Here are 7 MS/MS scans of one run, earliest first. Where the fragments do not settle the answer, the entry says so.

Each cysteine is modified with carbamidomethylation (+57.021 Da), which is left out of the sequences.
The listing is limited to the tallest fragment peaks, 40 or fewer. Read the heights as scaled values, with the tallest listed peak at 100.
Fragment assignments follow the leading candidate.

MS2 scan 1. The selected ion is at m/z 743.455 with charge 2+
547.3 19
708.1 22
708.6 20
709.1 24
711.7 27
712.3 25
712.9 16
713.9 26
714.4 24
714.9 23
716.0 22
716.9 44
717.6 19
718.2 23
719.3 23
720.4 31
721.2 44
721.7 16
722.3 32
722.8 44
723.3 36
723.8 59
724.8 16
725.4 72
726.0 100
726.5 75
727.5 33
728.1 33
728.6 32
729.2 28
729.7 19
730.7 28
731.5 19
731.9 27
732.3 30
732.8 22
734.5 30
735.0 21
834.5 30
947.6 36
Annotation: [(547.3, "y5"), (834.5, "y8"), (947.6, "y9"), (734.5, "precursor-H2O^2")]
Proposed sequence: LIAQIISSLTASLR
Assignment confidence: 60%
Other possibilities: another sequence or form (confidence 40%)

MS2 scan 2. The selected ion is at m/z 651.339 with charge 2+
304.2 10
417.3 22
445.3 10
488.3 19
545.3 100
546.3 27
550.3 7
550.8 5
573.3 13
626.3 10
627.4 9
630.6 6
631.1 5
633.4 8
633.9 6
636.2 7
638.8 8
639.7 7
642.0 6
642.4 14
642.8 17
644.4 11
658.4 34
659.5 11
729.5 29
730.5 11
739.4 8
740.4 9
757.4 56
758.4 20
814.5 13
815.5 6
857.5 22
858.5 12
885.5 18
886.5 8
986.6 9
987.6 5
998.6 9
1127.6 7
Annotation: [(304.2, "y2"), (729.5, "y7"), (857.5, "y9"), (986.6, "y10"), (550.3, "y11^2"), (445.3, "b4"), (573.3, "b6"), (998.6, "b11"), (1127.6, "b12"), (417.3, "a4"), (488.3, "a5"), (545.3, "a6"), (642.4, "precursor-H2O^2"), (730.5, "y7 iso1"), (858.5, "y9 iso1"), (987.6, "y10 iso1")]
Proposed sequence: DSLEAGGVGLVER
Assignment confidence: 95%
Other possibilities: none
Calculated monoisotopic mass: 1300.6623 Da
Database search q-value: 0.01
Residues the ladder does not order: D1-S2, A5-G6, G7-V11

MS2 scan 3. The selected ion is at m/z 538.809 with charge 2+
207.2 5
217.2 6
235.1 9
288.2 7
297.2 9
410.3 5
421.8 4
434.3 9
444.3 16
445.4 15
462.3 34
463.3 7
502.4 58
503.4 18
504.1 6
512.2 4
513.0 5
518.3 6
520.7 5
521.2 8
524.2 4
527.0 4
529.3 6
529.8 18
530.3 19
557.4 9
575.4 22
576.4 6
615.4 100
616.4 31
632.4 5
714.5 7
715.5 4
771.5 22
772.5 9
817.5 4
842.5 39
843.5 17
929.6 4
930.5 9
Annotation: [(502.4, "y5"), (615.4, "y6"), (714.5, "y7"), (842.5, "y8"), (421.8, "y8^2"), (929.6, "y9"), (235.1, "b2"), (462.3, "b4"), (575.4, "b5"), (930.5, "b9"), (217.2, "b2-H2O"), (444.3, "b4-H2O"), (557.4, "b5-H2O"), (771.5, "b7-NH3"), (207.2, "a2"), (434.3, "a4"), (529.8, "precursor-H2O^2"), (463.3, "b4 iso1"), (503.4, "y5 iso1"), (576.4, "b5 iso1"), (616.4, "y6 iso1"), (715.5, "y7 iso1"), (772.5, "b7-NH3 iso1"), (843.5, "y8 iso1")]
Proposed sequence: FSQVLNVAAK
Assignment confidence: 85%
Other possibilities: FSNLLINQK (confidence 5%)
More than one sequence is compatible with the scan.
Calculated monoisotopic mass: 1075.6026 Da
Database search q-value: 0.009
Residues the ladder does not order: N6-A9

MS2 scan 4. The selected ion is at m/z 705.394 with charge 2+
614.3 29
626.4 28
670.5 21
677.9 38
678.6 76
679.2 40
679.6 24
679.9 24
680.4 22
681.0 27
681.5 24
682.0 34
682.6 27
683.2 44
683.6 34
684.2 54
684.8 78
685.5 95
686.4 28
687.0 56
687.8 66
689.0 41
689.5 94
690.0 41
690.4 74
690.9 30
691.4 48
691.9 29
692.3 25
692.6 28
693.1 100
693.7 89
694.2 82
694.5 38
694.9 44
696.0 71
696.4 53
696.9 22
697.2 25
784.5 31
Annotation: [(614.3, "y4"), (685.5, "y5"), (784.5, "y6"), (626.4, "b7"), (696.4, "precursor-H2O^2"), (686.4, "y5 iso1")]
Proposed sequence: VALTGLAVAEYFR
Assignment confidence: 90%
Other possibilities: none
Calculated monoisotopic mass: 1408.7715 Da
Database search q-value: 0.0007
Residues the ladder does not order: V1-A7, E10-R13

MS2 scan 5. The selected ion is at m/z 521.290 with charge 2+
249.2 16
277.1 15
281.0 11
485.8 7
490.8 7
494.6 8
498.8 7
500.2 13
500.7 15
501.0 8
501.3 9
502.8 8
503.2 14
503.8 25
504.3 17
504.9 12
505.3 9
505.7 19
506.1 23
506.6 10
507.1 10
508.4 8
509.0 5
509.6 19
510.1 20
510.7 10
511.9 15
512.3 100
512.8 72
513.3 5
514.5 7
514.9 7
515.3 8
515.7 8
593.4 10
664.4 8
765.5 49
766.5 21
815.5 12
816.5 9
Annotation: none made
Proposed sequence: not identified

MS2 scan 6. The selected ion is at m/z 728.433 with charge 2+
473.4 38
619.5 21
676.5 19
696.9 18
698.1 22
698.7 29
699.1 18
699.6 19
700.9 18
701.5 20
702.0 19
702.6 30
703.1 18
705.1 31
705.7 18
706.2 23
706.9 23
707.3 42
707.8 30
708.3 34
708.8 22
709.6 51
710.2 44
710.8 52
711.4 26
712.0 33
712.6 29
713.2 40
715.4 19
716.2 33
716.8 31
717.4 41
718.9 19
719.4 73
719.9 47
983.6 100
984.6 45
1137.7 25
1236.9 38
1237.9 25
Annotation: [(983.6, "y10"), (473.4, "b4"), (1137.7, "b10"), (1236.9, "b11"), (719.4, "precursor-H2O^2"), (984.6, "y10 iso1"), (1237.9, "b11 iso1")]
Proposed sequence: LVFIPINNIIVGGS
Assignment confidence: 60%
Other possibilities: another sequence or form (confidence 40%)

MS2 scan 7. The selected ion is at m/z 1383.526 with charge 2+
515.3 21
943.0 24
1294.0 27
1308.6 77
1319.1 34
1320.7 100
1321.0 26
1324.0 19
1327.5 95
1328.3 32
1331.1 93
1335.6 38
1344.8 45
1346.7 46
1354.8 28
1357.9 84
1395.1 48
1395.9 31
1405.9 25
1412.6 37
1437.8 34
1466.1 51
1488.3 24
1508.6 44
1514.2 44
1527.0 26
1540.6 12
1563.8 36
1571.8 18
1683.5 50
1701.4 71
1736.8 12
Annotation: none made
Proposed sequence: no confident match

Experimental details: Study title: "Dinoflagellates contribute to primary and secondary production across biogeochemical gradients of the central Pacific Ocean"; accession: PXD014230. Experimental condition: organism: marine plankton community; material: particulate biomass on filter; setting: 600 m depth; station: 5. Peptides were produced with trypsin as the protease. The peptides were measured on Orbitrap Fusion. MS2 resolution: low (0.5 m/z tolerance).